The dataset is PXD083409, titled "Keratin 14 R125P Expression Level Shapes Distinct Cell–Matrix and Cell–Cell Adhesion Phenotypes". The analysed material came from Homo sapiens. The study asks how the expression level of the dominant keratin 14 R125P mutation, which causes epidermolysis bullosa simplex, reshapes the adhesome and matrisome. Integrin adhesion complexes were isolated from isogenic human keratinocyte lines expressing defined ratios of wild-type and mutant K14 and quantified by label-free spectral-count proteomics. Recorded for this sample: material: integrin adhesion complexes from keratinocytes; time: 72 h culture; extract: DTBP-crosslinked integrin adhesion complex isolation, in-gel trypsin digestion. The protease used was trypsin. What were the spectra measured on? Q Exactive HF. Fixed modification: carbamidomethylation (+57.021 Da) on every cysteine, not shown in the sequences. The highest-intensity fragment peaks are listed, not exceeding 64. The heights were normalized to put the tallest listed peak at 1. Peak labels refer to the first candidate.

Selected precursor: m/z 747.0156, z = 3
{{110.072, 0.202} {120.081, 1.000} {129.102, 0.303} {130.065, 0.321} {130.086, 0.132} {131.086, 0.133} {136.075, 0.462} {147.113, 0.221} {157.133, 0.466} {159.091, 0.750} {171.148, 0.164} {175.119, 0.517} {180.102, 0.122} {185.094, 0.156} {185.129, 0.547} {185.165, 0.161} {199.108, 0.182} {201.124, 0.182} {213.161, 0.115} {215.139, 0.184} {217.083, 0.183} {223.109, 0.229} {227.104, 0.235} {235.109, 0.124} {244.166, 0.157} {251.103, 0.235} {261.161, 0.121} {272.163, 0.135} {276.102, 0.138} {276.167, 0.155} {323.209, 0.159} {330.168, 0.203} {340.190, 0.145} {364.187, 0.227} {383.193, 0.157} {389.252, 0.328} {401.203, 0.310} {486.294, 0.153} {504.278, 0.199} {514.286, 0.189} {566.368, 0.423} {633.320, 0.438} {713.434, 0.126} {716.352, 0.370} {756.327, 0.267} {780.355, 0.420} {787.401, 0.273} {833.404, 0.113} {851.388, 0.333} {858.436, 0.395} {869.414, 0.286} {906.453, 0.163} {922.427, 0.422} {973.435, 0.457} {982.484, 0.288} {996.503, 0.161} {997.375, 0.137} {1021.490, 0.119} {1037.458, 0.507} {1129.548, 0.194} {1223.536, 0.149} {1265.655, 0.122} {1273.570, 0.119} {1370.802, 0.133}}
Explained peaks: 175.119 = y1 +R, 276.167 = y2 +T, 389.252 = y3 +L, 504.278 = y4 +D, 633.320 = y5 +E, 780.355 = y6 +M[Oxidation], 851.388 = y7 +A, 922.427 = y8 +A, 1037.458 = y9 +D, 1223.536 = y10 +W, 185.129 = b2 +LA, 272.163 = b3 +S, 401.203 = b4 +E, 514.286 = b5 +I, 858.436 = y8-CH4SO, 383.193 = b4-H2O, 157.133 = a2, 244.166 = a3, 486.294 = a5, 330.168 = internal SEI, 159.091 = imm W
Potential peptides:
1. LASEILM[Oxidation]QNWDAAM[Oxidation]EDLTR [99%]
Elemental formula: C94H151N25O34S2 | Calculated monoisotopic mass: 2238.0297 Da | Precursor error: -2.1 ppm | Cleavages seen: 14 of 18 | From protein: Eukaryotic translation initiation factor 3 subunit E (EIF3E, P60228) | Protein positions: 173-191 | Observed mass: 2238.025 Da